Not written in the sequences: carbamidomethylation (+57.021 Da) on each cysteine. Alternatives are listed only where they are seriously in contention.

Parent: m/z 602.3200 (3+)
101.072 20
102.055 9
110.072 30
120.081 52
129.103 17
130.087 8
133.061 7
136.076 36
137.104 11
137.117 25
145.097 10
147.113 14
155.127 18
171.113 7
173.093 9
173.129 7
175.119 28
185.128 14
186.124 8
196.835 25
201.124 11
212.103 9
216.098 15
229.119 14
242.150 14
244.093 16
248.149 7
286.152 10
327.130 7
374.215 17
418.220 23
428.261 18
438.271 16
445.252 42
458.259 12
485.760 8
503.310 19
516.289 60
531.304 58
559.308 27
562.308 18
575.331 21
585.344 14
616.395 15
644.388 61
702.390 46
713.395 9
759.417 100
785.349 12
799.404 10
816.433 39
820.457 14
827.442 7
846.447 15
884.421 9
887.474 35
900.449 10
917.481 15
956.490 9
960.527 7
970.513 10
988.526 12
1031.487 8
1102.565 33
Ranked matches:
#1 RNFILDQTNVSAAAQR selected as M+1 (fairly confident, 90%)
Elemental formula: C76H126N26O25
Intensity explained: 61%
Cleavages seen: 11 of 15
From protein: Heterogeneous nuclear ribonucleoprotein U (HNRNPU, Q00839)
Residues: 575-590
Residues whose order the peaks leave open: R1-F3, V10-S11, A14-Q15
Marked peaks: imm. Q = 101.072, imm. F = 120.081, y1 = 175.119, internal LD-CO = 201.124, internal TN = 216.098, internal LD = 229.119, internal DQ = 244.093, y2-NH3 = 286.152, y3 = 374.215, b3 = 418.220, y4 = 445.252, b8-H2O 2+ = 485.760, a4 = 503.310, y5 = 516.289, b4 = 531.304, a5 = 616.395, b5 = 644.388, y7 = 702.390, b6 = 759.417, y8-NH3 = 799.404, y8 = 816.433, b7 = 887.474, y9-NH3 = 900.449, y9 = 917.481, a8 = 960.527, b8-H2O = 970.513, b8 = 988.526, b9 = 1102.565

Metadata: Derived from Homo sapiens. Proteolytic enzyme: trypsin. Fragmentation | HCD.